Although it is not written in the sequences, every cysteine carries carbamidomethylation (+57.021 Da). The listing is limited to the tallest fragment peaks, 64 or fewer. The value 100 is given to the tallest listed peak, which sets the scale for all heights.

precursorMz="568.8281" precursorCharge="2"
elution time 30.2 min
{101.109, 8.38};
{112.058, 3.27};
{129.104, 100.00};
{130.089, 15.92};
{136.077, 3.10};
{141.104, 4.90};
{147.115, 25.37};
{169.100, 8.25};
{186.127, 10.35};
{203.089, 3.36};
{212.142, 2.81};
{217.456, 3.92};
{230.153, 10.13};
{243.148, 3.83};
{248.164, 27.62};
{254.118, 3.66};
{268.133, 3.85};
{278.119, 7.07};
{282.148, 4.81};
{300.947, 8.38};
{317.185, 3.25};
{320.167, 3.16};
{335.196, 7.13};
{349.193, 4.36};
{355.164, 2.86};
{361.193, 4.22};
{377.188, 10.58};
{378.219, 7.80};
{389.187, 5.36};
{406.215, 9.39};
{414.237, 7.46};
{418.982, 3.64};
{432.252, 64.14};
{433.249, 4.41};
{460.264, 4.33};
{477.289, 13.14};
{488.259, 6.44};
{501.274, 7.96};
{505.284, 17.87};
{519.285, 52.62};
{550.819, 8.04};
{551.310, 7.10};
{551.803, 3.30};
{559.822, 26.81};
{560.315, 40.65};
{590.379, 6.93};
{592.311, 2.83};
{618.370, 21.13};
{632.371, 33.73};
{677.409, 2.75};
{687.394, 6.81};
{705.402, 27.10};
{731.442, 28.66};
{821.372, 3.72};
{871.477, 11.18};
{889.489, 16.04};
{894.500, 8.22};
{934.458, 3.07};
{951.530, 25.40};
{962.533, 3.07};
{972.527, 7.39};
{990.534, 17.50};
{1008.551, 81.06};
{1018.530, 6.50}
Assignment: KGGYVISPSTK 0.99
Chemical formula: C51H85N13O16 | Calculated monoisotopic mass: 1135.6237 Da | Explained intensity: 89% | Bond coverage: 10 of 10 | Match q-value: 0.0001 | Residues the ladder does not order: none
Ions assigned:
mz,ion
101.109,a1+
129.104,y1-H2O+
130.089,y1-NH3+
136.077,Y immonium
147.115,y1+
169.100,b2-NH3+
186.127,b2+
230.153,y2-H2O+
243.148,b3+
248.164,y2+
278.119,GGY internal
317.185,y3-H2O+
320.167,GYV internal
335.196,y3+
377.188,GGYV internal
378.219,a4+
389.187,b4-NH3+
406.215,b4+
414.237,y4-H2O+
432.252,y4+
433.249,GYVI internal
477.289,a5+
488.259,b5-NH3+
501.274,y5-H2O+
505.284,b5+
519.285,y5+
559.822,parent-H2O++
560.315,parent-NH3++
590.379,a6+
618.370,b6+
632.371,y6+
677.409,a7+
687.394,b7-H2O+
705.402,b7+
731.442,y7+
871.477,b9-H2O+
889.489,b9+
894.500,y8+
951.530,y9+
972.527,b10-H2O+
990.534,b10+
1008.551,y10+

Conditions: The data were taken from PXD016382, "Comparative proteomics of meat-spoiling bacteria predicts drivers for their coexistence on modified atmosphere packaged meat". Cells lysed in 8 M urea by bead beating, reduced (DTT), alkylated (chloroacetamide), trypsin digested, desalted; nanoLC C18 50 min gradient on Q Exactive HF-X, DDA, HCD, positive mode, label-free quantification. Experimental condition: material: bacterial cells; medium: meat simulation medium; time: exponential growth phase. Proteolytic enzyme: trypsin. Recorded with HCD fragmentation (instrument: Q Exactive HF-X).